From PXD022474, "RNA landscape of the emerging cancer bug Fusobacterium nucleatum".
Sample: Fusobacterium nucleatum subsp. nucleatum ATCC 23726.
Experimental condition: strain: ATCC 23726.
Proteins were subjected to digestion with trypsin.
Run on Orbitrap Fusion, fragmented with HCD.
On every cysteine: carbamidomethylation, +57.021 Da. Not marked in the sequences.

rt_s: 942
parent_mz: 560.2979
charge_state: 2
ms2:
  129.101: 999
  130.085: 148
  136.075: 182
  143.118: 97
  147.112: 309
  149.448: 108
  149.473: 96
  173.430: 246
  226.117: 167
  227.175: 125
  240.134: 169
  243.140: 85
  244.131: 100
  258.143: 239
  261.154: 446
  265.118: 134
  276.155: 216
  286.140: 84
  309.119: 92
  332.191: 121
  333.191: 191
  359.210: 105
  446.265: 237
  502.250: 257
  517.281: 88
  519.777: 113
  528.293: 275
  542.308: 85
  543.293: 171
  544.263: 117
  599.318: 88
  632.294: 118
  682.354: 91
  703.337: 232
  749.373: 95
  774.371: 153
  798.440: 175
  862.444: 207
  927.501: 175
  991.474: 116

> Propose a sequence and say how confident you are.
KELNNM[Oxidation]INK (prob. 0.99)

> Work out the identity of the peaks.
- 129.101: y1-H2O
- 130.085: y1-NH3
- 147.112: y1
- 240.134: b2-H2O
- 243.140: b4^2
- 244.131: y2-NH3
- 258.143: b2
- 261.154: y2
- 528.293: p-CH4SO^2
- 599.318: b5
- 749.373: y6
- 798.440: y7-CH4SO
- 862.444: y7
- 991.474: y8

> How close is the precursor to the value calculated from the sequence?
theoretical_mz=560.2950; error=+5.2 ppm.

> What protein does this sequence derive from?
DNA polymerase III, beta subunit (dnaN, D5RAM5), residues 177 to 185.

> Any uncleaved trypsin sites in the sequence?
Missed after K1; count 1.